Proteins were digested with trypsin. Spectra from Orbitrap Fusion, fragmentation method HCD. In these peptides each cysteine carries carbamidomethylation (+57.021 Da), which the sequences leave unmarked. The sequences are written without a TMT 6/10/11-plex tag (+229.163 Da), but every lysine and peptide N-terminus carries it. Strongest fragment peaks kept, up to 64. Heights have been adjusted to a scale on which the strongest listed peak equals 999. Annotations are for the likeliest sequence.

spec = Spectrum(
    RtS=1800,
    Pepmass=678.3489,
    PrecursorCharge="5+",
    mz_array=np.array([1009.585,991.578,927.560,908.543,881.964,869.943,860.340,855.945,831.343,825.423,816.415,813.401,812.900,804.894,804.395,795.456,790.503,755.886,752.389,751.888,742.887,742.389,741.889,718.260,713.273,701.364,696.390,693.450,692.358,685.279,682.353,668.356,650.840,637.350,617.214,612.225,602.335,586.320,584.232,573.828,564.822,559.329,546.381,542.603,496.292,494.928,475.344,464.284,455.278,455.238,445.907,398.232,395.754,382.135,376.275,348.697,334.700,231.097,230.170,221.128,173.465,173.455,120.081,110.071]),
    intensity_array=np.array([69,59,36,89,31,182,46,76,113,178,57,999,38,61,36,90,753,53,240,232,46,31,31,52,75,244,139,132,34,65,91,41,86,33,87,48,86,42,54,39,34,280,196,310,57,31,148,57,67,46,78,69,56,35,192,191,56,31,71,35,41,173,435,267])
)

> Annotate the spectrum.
{"immonium H": 110.071, "immonium F": 120.081, "cleaved tag": 230.170, "internal TE": 231.097, "b4++": 348.697, "y1": 376.275, "internal EDH": 382.135, "y5++": 395.754, "b5++": 398.232, "b10+++": 455.238, "y6++": 464.284, "y2": 475.344, "b7-H2O++": 496.292, "b12+++": 542.603, "y3": 546.381, "b3": 559.329, "b8-H2O++": 564.822, "b8++": 573.828, "y8++": 586.320, "b9++": 602.335, "y9++": 650.840, "b10++": 682.353, "y10-H2O++": 692.358, "y4": 693.450, "b4": 696.390, "y10++": 701.364, "y11-H2O++": 742.887, "y11++": 751.888, "y11++ isotope": 752.389, "b11++": 755.886, "y5": 790.503, "b5": 795.456, "b12-H2O++": 804.395, "b12-H2O++ isotope": 804.894, "b12++": 813.401, "y12-H2O++": 816.415, "y12++": 825.423, "b13++": 869.943, "y13++": 881.964, "b6": 908.543, "y6": 927.560, "b7-H2O": 991.578, "b7": 1009.585}

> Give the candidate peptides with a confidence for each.
- TLDHVLTHGCFDIFTTEEDHPFAVK [0.99]

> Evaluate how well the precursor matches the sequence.
Against the calculated m/z of 678.3475, the error is +2.1 ppm.